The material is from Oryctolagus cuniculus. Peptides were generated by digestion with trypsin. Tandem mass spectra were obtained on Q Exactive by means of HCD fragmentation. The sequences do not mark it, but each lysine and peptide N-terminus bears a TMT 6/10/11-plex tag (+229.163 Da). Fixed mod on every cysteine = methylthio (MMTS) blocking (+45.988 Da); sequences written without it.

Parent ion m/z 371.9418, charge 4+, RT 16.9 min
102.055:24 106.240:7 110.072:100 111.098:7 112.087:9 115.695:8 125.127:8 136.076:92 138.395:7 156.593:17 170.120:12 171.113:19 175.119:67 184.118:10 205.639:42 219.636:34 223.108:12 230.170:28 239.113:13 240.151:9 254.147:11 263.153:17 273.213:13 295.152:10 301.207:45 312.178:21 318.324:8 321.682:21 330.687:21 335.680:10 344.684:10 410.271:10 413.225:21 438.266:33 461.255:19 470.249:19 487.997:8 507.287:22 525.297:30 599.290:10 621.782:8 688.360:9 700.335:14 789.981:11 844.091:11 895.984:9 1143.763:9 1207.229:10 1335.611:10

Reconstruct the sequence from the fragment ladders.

The neutral mass of the precursor (m/z 371.9418, 4+) is 1483.738 Da.

y ladder as read from the C-terminus, with water plus a proton (19.018) as the base:
y1 175.119: +156.101 = R
y2 312.178: +137.059 = H
y3 413.225: +101.047 = T
y4 470.249: +57.024 = G
y5 599.290: +129.041 = E
y6 700.335: +101.045 = T
Difference between MH+ and the last y ion: 784.41 = a gap, not read here

b series | from N-terminus | start H+ (1.007):
b1 301.207: +300.200 = A with the terminal +229.16
b2 438.266: +137.059 = H
b3 525.297: +87.031 = S
b4 688.360: +163.063 = Y

Joining the ladders at b 688.360 and y 700.335: 97.06 = P

matched_peptide = AHSYPTEGTHR; calculated_mass = 1483.737 Da.

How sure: confident
Peak identities: y1 (175.119), y2 (312.178), y2^2+ (156.593), y3 (413.225), y4 (470.249), y5 (599.290), y6 (700.335), b1 (301.207), b2 (438.266), b2^2+ (219.636), b3 (525.297), b3^2+ (263.153), b4 (688.360), b4^2+ (344.684), y2-NH3 (295.152), b3-H2O (507.287), b3-H2O^2+ (254.147), b4-H2O^2+ (335.680), a1 (273.213), a2 (410.271), int(TH) (239.113), immonium E (102.055), immonium H (110.072), immonium R-NH3 (112.087), immonium Y (136.076), intact tag (230.170)